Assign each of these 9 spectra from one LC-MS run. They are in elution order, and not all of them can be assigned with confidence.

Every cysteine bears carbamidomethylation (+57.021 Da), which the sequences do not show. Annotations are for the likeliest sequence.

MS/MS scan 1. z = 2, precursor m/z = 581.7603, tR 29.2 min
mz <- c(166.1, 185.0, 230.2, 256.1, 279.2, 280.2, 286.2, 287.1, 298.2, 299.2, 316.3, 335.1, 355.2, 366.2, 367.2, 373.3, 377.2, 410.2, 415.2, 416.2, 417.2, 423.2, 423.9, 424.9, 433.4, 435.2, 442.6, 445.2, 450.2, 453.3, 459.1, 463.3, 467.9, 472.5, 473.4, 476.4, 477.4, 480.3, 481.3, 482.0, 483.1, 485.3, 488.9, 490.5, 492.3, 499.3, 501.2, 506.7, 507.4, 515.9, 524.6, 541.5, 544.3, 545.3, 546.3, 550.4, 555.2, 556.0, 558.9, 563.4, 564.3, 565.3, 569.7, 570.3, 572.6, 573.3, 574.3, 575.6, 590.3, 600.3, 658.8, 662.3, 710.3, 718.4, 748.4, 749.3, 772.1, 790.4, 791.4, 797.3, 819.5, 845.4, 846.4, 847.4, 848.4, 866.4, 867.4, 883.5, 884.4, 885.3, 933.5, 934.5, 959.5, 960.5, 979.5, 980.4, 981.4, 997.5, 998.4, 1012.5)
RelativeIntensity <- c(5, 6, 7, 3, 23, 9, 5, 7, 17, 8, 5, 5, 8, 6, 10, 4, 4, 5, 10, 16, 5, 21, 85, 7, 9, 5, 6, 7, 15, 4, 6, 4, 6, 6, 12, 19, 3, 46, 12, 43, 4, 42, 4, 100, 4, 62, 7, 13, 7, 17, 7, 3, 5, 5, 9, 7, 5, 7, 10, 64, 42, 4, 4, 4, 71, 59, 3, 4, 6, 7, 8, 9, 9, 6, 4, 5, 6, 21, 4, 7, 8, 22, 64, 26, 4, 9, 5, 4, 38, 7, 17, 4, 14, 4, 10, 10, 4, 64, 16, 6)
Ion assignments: y(1) = 166.1, y(2) = 279.2, y(3) = 366.2, y(4) = 453.3, y(5) = 590.3, y(6) = 718.4, y(7) = 819.5, y(8) = 933.5, b(2) = 230.2, b(4) = 445.2, b(6) = 710.3, b(7) = 797.3, b(8) = 884.4, b(9) = 997.5, b(9)(2+) = 499.3, y(4)-18 = 435.2, y(9)-18(2+) = 515.9, b(5)-18 = 555.2, b(8)-18 = 866.4, b(9)-18 = 979.5, b(9)-17 = 980.4, parent-18(2+) = 572.6, b(8) isotope = 885.3, y(8) isotope = 934.5, b(9)-17 isotope = 981.4, b(9) isotope = 998.4
Top hit: NN(deam)NTQHSSLF
Assignment confidence: 80%
Close rivals: N(deam)NNTQHSSLF [15%]
The doubt is over which residue is modified.
Protein: Kininogen-1 (KNG1, P01042) | Observed mass: 1161.506 Da

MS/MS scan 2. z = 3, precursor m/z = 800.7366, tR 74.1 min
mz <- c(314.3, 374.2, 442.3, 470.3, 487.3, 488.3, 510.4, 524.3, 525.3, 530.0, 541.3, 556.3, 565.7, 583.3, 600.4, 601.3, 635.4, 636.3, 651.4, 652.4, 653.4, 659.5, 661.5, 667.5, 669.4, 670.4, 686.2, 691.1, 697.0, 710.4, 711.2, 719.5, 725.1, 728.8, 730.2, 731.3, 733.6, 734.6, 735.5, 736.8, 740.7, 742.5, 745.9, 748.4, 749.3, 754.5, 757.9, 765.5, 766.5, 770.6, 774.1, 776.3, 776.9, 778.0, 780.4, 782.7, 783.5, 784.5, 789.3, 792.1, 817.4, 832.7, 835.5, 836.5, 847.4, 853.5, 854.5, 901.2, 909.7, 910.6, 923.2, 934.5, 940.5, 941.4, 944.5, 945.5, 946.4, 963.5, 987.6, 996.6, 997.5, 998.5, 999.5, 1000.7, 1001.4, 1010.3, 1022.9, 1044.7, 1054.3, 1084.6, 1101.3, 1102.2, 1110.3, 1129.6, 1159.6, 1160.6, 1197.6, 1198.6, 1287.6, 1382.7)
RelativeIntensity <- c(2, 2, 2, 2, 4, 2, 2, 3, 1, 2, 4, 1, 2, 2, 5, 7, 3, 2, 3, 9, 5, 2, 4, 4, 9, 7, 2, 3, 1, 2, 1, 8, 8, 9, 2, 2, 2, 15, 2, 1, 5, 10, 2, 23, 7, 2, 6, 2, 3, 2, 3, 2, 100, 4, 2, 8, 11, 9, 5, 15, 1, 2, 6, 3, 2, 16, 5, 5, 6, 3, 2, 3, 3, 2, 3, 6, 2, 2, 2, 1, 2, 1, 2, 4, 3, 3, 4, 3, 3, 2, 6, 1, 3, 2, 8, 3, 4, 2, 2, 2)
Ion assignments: y(9) = 997.5, y(14)(2+) = 776.9, b(13)(2+) = 745.9, y(17)-18(3+) = 652.4, b(20)-18(3+) = 734.6, y(9) isotope = 998.5
Top hit: EVKAQYEDIAQKSKAEAESLY
Assignment confidence: 99%
Error: +1.0 ppm | Cleavages seen: 3 of 20 | Protein: Keratin, type II cytoskeletal 1 (KRT1, P04264) | Observed mass: 2399.188 Da

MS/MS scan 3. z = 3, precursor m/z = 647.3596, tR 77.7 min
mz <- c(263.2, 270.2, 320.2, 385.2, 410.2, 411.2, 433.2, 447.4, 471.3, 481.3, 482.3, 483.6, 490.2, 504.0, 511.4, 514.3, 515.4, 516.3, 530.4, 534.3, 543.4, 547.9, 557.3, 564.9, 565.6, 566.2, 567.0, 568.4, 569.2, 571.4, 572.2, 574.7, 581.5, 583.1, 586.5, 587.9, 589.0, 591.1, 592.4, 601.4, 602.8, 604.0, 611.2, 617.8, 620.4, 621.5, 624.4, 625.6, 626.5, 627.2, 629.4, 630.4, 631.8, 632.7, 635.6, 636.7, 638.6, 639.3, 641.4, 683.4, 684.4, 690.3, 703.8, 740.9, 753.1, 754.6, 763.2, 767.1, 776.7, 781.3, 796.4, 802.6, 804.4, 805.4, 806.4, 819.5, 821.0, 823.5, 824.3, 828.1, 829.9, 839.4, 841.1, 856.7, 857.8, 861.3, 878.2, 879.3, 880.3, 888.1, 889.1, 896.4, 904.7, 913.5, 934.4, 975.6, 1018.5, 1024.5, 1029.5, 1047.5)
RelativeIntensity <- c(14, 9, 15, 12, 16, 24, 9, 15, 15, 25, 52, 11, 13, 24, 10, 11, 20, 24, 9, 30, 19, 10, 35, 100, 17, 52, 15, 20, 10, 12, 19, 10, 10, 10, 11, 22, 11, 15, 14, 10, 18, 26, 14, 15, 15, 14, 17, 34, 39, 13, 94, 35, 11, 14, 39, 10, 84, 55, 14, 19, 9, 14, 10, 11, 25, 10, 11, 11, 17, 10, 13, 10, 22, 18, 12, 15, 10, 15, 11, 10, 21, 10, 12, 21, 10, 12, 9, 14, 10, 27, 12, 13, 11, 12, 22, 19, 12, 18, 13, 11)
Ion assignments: y(4) = 433.2, y(6) = 690.3, y(8) = 934.4, y(9) = 1047.5, y(11)(2+) = 629.4, b(2) = 270.2, b(4) = 511.4, b(6) = 683.4, b(8)(2+) = 447.4, b(9)(2+) = 504.0, b(11)(2+) = 625.6, b(13)(2+) = 754.6, b(14)(2+) = 828.1, b(15)(2+) = 856.7, b(5) or b(10)(2+) = 568.4, b(6) isotope = 684.4
Top hit: RIKIGDPLLEDTRM(ox)GPL
Assignment confidence: 98%
Error: +0.5 ppm | Cleavages seen: 9 of 16 | Protein: 4-trimethylaminobutyraldehyde dehydrogenase (ALDH9A1, P49189) | Observed mass: 1939.057 Da

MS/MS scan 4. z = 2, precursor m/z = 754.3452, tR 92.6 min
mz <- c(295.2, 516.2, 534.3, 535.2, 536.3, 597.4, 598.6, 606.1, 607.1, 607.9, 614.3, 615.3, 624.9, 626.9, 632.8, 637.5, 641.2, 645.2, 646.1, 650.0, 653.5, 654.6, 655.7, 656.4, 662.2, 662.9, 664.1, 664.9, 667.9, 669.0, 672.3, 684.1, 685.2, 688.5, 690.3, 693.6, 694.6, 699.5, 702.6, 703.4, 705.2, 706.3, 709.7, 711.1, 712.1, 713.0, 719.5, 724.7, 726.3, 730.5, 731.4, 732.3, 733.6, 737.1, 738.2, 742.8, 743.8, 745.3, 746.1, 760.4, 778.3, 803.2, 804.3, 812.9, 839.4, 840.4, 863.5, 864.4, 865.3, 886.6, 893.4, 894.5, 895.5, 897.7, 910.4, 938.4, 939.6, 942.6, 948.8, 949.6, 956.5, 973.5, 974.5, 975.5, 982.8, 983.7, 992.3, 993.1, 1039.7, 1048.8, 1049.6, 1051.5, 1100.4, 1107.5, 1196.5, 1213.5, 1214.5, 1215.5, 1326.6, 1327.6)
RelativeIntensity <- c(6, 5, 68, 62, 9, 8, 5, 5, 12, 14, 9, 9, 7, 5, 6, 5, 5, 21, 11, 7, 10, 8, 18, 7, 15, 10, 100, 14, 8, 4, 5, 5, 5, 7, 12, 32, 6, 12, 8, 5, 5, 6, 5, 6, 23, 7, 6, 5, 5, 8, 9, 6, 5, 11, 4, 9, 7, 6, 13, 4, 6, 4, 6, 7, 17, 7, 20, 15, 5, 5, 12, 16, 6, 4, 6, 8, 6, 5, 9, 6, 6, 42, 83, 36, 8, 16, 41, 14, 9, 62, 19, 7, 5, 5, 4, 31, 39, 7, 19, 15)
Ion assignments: y(2) = 295.2, y(8) = 863.5, y(9) = 992.3, y(10) = 1107.5, b(5) = 516.2, b(6) = 645.2, b(11) = 1100.4, b(12) = 1213.5, b(13) = 1326.6, b(12)-17 = 1196.5, b(6) isotope = 646.1, y(9) isotope = 993.1, b(13) isotope = 1327.6
Top hit: ATDLDEGPN(deam)GEIIY
Assignment confidence: 90%
Error: +2.2 ppm | Cleavages seen: 6 of 13 | Protein: Protocadherin gamma-C3 (PCDHGC3, Q9UN70) | Observed mass: 1506.676 Da

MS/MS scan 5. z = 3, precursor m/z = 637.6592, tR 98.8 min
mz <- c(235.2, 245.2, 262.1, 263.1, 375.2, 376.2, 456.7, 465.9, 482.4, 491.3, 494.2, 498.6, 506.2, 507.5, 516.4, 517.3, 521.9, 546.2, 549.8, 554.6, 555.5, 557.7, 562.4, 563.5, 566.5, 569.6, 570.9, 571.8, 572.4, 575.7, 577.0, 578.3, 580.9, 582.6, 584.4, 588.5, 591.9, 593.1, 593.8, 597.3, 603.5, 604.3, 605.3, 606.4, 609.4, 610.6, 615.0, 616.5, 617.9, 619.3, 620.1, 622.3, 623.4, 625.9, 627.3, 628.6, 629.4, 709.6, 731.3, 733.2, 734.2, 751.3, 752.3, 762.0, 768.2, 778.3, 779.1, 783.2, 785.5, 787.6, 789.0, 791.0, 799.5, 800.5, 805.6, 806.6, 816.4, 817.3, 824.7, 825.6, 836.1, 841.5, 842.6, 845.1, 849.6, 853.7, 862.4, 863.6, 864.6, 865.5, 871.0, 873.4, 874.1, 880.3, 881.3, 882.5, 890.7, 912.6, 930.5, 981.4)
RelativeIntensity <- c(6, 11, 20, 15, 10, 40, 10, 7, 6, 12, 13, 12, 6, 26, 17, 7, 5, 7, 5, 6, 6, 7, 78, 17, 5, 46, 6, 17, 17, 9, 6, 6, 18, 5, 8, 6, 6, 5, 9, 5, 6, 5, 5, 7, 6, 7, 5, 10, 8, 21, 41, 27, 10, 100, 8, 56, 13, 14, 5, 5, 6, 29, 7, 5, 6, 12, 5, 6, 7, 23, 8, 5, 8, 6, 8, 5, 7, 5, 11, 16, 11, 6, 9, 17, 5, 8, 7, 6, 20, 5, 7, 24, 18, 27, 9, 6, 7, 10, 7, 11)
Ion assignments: y(4) = 494.2, y(5) = 622.3, y(6) = 751.3, y(6)(2+) = 376.2, y(7) = 880.3, y(8) = 981.4, y(8)(2+) = 491.3, b(5) = 606.4, b(8) = 930.5, b(9)(2+) = 516.4, b(10)(2+) = 580.9, b(12)(2+) = 709.6, b(13)(2+) = 787.6, b(14)(2+) = 845.1, b(15)(2+) = 873.4, y(7)-18 = 862.4, b(9)-18(2+) = 507.5, b(10)-18(2+) = 571.8, b(14)-18(2+) = 836.1, b(15)-18(2+) = 864.6, y(13)(2+) or b(13)-18(2+) = 778.3, y(5) isotope = 623.4, y(6) isotope = 752.3, y(7) isotope = 881.3
Top hit: EILHLPNLTEEQRN(deam)GF
Assignment confidence: 98%
Error: +1.2 ppm | Cleavages seen: 9 of 15 | Protein: Immunoglobulin G-binding protein A (spa, P38507) | Observed mass: 1909.956 Da

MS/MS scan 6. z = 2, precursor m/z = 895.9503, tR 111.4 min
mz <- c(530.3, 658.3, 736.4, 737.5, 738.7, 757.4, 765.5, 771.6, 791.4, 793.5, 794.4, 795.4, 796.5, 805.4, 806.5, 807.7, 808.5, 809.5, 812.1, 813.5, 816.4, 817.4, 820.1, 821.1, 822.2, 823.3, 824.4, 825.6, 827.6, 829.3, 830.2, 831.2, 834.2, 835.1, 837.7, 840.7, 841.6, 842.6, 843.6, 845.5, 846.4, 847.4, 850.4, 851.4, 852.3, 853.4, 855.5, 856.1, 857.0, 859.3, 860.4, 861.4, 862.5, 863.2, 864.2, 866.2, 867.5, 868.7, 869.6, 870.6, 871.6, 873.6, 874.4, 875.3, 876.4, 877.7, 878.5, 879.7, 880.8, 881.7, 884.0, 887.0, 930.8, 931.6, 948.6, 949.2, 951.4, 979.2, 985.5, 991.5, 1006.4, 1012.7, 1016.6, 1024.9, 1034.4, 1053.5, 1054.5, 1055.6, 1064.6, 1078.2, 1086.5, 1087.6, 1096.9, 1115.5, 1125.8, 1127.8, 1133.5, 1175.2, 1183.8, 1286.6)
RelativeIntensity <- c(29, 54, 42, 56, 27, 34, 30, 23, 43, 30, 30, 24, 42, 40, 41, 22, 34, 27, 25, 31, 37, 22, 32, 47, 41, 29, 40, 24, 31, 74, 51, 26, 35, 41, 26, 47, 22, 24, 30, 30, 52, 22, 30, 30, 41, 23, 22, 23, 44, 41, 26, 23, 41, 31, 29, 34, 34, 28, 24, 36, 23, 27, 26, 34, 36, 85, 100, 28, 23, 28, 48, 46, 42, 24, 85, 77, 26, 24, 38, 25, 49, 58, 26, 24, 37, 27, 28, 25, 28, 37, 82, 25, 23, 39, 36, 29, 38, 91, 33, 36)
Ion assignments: y(5) = 530.3, y(6) = 658.3, y(7) = 757.4, y(8) = 870.6, y(9) = 985.5, y(10) = 1086.5, y(12) = 1286.6, b(7) = 806.5, b(10) = 1133.5, b(9)-18 = 1016.6, parent-18(2+) = 887.0, b(7) isotope = 807.7, y(8) isotope = 871.6, y(10) isotope = 1087.6
Top hit: EFEVSITDLVQNGSPR
Assignment confidence: 90%
Error: +0.8 ppm | Cleavages seen: 7 of 15 | Protein: Protocadherin-1 (PCDH1, Q08174) | Observed mass: 1789.886 Da

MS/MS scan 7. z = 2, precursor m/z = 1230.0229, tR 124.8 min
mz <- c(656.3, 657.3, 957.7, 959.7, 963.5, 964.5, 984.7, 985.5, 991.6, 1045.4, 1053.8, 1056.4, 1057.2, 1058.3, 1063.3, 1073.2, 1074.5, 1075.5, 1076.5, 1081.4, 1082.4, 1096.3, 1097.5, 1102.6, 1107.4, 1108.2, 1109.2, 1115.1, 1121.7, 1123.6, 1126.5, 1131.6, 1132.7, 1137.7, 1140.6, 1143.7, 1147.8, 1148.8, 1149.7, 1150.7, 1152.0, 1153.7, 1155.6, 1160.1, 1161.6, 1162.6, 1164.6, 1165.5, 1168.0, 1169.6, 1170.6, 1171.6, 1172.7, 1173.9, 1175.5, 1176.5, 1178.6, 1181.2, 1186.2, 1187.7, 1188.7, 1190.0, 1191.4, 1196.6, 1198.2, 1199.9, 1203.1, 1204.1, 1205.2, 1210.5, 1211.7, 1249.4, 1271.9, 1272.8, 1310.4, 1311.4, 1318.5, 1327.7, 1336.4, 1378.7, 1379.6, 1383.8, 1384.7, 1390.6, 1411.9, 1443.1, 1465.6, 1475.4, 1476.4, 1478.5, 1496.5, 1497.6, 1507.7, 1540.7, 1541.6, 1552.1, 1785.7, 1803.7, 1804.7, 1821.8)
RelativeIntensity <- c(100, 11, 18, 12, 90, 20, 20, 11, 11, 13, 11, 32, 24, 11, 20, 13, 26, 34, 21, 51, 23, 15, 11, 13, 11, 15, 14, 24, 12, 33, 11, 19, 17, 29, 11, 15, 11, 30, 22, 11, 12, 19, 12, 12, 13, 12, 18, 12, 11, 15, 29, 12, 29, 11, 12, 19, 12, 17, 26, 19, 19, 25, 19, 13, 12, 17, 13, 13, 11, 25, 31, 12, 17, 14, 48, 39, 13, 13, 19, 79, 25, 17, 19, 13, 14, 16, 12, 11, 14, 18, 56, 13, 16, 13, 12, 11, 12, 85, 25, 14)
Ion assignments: y(6) = 656.3, y(9) = 963.5, y(10) = 1123.6, y(11) = 1210.5, y(13) = 1378.7, y(14) = 1507.7, y(17) = 1821.8, b(10) = 1081.4, b(12) = 1249.4, b(13) = 1336.4, b(14) = 1496.5, b(17) = 1803.7, b(10)-18 = 1063.3, b(13)-18 = 1318.5, b(14)-18 = 1478.5, b(17)-18 = 1785.7, y(6) isotope = 657.3, y(9) isotope = 964.5, b(10) isotope = 1082.4, y(13) isotope = 1379.6, b(14) isotope = 1497.6, b(17) isotope = 1804.7
Top hit: SSSDTCGPCEPASCPPLPPLGCL
Assignment confidence: 90%
Error: +1.6 ppm | Cleavages seen: 7 of 22 | Protein: Insulin-like growth factor-binding protein 7 (IGFBP7, Q16270) | Observed mass: 2458.031 Da

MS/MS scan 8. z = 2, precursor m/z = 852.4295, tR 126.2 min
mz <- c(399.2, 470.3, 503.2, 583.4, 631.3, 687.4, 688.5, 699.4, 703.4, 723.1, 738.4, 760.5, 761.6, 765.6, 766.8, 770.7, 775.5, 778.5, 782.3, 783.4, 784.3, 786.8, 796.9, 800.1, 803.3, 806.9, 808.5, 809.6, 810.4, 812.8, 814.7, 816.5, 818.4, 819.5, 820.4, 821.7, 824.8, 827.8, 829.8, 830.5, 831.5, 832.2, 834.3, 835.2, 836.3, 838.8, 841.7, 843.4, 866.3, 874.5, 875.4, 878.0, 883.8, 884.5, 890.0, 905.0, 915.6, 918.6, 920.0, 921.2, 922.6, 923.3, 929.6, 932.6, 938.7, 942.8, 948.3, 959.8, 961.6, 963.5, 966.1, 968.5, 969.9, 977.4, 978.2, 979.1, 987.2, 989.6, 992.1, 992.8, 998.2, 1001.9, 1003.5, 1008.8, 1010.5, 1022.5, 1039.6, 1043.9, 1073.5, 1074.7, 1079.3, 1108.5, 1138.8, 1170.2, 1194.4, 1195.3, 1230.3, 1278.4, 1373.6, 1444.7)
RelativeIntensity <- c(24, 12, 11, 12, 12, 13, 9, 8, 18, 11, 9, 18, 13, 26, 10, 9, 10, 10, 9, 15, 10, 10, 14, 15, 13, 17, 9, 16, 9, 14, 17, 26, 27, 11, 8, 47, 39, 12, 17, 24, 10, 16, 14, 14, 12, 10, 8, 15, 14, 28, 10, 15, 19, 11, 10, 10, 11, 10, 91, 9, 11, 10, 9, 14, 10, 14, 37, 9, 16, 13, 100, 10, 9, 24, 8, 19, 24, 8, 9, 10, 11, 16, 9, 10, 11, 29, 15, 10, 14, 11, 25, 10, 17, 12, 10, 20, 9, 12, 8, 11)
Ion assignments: y(7) = 830.5, y(8) = 929.6, y(10) = 1073.5, b(5) = 631.3, b(7) = 775.5, b(8) = 874.5, b(9) = 1003.5, b(12) = 1373.6, b(13) = 1444.7, parent-18(2+) = 843.4, y(7) isotope = 831.5, b(8) isotope = 875.4, y(10) isotope = 1074.7
Top hit: IQEM(ox)IGSVEEQLAQL
Assignment confidence: 70%
Observed mass: 1702.844 Da

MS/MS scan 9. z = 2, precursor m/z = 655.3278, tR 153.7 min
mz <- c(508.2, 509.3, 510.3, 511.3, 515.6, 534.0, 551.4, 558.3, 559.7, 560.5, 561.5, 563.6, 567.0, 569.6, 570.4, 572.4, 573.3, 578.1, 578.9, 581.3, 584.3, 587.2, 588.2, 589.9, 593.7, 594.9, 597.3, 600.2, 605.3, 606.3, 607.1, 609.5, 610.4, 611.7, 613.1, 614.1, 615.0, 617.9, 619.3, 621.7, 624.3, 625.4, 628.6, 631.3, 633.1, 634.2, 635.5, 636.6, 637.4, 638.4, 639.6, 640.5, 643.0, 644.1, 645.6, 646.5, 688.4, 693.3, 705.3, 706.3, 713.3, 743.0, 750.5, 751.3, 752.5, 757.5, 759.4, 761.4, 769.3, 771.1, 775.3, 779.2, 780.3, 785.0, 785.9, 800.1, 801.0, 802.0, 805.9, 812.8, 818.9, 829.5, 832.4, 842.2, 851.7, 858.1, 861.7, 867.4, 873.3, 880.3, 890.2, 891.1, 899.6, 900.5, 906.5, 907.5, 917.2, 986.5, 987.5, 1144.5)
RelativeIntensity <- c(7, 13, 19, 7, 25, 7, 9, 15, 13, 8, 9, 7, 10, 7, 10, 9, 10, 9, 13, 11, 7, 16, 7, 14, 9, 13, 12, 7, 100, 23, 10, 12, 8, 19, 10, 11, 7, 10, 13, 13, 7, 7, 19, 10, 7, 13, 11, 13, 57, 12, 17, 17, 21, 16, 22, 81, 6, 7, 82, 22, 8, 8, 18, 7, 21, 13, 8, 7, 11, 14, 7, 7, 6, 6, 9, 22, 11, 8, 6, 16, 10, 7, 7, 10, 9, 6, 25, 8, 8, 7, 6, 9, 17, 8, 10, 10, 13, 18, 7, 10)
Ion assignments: y(5) = 508.2, y(6) = 605.3, y(7) = 752.5, b(5) = 558.3, b(6) = 705.3, b(9) = 986.5, b(11) = 1144.5, parent-18(2+) = 646.5, y(6) isotope = 606.3, b(6) isotope = 706.3, b(9) isotope = 987.5
Top hit: FDPPTFPALGTF
Assignment confidence: 99%
Error: +1.5 ppm | Cleavages seen: 5 of 11 | Protein: Lysosomal acid glucosylceramidase (GBA1, P04062) | Observed mass: 1308.641 Da

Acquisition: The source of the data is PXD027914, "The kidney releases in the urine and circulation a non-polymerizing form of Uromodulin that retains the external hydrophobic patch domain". This sample is of Homo sapiens origin. Sample conditions: method: Orbitrap Fusion Lumos, chymotrypsin digest, CID. Proteolysis was carried out with chymotrypsin. Fragmentation method: CID. Fragment tolerance: 0.5 m/z.